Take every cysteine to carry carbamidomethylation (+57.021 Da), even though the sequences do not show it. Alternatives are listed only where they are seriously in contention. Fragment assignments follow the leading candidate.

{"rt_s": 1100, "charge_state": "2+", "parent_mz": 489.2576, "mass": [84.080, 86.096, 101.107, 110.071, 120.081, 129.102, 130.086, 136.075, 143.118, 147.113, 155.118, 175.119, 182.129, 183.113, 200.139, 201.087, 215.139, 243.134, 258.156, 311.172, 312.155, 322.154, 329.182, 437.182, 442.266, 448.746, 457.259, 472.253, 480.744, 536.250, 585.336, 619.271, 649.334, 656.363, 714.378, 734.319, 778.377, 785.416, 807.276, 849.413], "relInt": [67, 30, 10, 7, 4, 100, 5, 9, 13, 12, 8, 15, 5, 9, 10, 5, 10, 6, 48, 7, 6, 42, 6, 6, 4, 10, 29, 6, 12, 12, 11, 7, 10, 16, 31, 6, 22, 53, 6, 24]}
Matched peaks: 84.08 -> imm. K-NH3 | 86.10 -> imm. L/I | 101.11 -> a1 | 175.12 -> y1 | 182.13 -> b2-H2O | 183.11 -> b2-NH3 | 200.14 -> b2 | 258.16 -> y2-CH4SO | 311.17 -> b3-H2O | 312.16 -> b3-NH3 | 322.15 -> y2 | 329.18 -> b3 | 437.18 -> y3 | 442.27 -> b4 | 457.26 -> parent-CH4SO^2+ | 472.25 -> y4-CH4SO | 480.74 -> parent-NH3^2+ | 536.25 -> y4 | 585.34 -> y5-CH4SO | 649.33 -> y5 | 656.36 -> b6 | 714.38 -> y6-CH4SO | 778.38 -> y6 | 785.42 -> y7-CH4SO | 849.41 -> y7
Candidate: KAELVDM[Oxidation]R (99%)
Modified residues: oxidation on M7; Molecular formula: C40H72N12O14S; Precursor error: -0.5 ppm; Measured neutral mass: 976.501 Da; Order not fixed by the main ion series: none

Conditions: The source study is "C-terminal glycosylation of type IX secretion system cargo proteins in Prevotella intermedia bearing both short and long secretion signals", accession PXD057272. Species sampled: Prevotella intermedia ATCC 25611 = DSM 20706. Experimental condition: strain: ATCC 25611; medium: brain-heart infusion and tryptic soy broth with hemin, vitamin K and cysteine; time: 24 h growth. Enzymatic digestion was performed using trypsin. The data come from Orbitrap Fusion Lumos.